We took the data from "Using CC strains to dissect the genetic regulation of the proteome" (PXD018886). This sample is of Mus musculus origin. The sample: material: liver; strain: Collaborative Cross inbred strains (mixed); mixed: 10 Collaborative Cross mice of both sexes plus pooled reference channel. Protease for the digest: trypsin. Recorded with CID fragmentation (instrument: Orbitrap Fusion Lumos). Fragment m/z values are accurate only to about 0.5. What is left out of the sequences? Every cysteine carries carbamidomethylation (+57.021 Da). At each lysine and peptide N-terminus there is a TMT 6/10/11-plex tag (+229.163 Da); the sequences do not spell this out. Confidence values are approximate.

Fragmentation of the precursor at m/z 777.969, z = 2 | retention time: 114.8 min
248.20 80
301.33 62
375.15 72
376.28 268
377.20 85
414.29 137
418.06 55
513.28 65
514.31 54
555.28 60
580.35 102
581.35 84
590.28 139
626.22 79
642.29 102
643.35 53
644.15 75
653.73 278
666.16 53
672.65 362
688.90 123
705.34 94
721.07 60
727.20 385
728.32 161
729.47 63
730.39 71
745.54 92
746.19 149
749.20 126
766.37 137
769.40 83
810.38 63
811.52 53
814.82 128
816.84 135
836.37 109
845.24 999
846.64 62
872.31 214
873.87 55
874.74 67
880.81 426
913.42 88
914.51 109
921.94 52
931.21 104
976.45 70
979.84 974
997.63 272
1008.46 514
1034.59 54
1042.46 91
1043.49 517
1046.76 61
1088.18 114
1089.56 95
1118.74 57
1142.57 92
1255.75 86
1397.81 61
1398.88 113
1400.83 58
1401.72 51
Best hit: ALVESVFGFK
ID confidence: probable
Mods: only the fixed ones
Molecular formula: C69[13C]8H121N13[15N]2O18
Theoretical neutral mass: 1553.9223 Da
Backbone bonds with an ion: 7 of 9
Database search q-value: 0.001
Organism: Mus musculus
Order not shown by the fragments: S5-V6, G8-F9
Interpreted peaks: y1 (376.28), y3 (580.35), y4 (727.20), y6 (913.42), y7 (1042.46), b1 (301.33), b2 (414.29), b3 (513.28), b4 (642.29), b6-H2O (810.38), y1 iso1 (377.20), b4 iso1 (643.35), y4 iso1 (728.32)